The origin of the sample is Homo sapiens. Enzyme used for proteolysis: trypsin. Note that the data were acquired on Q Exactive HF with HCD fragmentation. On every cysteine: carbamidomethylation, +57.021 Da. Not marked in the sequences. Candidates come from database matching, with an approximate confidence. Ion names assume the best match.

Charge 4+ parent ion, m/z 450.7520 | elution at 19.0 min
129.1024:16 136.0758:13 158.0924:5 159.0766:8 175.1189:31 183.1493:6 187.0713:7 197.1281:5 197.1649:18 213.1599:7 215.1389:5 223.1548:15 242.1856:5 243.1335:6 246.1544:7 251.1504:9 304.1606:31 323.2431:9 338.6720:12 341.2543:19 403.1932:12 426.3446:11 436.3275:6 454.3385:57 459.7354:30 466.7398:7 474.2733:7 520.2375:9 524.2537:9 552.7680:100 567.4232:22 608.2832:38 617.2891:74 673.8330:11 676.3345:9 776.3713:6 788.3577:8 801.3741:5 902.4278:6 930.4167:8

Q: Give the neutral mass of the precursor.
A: Subtract 1.00728 from the m/z and multiply the result by 4: 1798.979 Da.

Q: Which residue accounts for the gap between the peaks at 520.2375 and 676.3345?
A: The interval measures 156.0970 and matches arginine (R), residue mass 156.1011.

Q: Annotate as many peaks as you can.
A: 158.09 -> y(1)-NH3+ | 159.08 -> int(EG-CO) | 175.12 -> y(1)+ | 187.07 -> int(EG) | 213.16 -> int(LV) | 215.14 -> int(LE-CO) | 242.19 -> b(2)+ | 243.13 -> int(LE) | 304.16 -> y(2)+ | 323.24 -> b(3)-H2O+ | 338.67 -> y(5)++ | 341.25 -> b(3)+ | 403.19 -> y(6)++ | 426.34 -> a(4)+ | 436.33 -> b(4)-H2O+ | 454.34 -> b(4)+ | 459.74 -> y(7)++ | 520.24 -> y(4)+ | 524.25 -> y(8)++ | 552.77 -> y(9)++ | 567.42 -> b(5)+ | 608.28 -> y(10)-H2O++ | 617.29 -> y(10)++ | 673.83 -> y(11)++ | 676.33 -> y(5)+ | 788.36 -> y(6)-NH3+

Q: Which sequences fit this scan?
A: KLVILEGELERSEER, 0.99

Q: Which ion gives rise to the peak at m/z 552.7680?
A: Ion y(9)++ is the peak at m/z 552.7680: the last 9 residues (GELERSEER), charge 2+.